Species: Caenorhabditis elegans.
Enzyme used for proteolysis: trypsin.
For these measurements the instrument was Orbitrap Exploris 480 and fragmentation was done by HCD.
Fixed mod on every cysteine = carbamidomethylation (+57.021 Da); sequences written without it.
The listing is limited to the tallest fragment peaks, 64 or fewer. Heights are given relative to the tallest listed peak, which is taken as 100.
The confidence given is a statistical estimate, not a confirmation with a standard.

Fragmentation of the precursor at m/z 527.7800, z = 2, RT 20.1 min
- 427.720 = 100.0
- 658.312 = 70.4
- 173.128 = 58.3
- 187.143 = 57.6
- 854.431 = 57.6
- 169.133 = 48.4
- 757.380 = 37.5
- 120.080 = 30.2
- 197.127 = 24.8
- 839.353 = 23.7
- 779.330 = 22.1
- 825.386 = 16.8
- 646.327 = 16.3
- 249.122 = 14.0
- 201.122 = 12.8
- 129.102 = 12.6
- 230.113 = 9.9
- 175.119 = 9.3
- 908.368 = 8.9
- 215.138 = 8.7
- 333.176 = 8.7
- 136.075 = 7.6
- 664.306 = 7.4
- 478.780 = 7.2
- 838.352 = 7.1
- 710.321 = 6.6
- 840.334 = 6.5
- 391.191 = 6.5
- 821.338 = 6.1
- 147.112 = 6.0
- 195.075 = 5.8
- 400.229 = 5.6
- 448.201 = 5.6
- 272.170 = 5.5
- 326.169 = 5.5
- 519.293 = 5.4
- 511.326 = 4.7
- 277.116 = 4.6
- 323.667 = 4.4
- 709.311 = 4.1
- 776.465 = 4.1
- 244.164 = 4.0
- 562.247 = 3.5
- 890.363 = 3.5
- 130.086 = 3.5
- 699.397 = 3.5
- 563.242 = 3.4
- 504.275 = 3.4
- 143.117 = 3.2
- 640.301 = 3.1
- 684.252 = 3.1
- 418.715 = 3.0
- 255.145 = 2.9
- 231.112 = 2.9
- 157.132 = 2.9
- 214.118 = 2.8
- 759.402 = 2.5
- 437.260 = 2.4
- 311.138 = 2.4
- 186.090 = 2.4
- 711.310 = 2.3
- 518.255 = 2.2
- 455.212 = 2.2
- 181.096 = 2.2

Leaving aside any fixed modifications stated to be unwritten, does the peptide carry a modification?
Negative.

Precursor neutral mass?
1053.545 Da = 2 × (m/z − 1.00728).

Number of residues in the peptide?
9 residues.

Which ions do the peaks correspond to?
internal PV-CO 169.133, a2 173.128, y1 175.119, internal PV 197.127, b2 201.122, y2-NH3 255.145, y2 272.170, internal PVE 326.169, y3 400.229, y7-H2O^2 418.715, y7^2 427.720, internal PVEE 455.212, y5-H2O 640.301, y5 658.312, y6 757.380, y7 854.431

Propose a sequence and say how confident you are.
SLPVEEQPR [confident, 99%]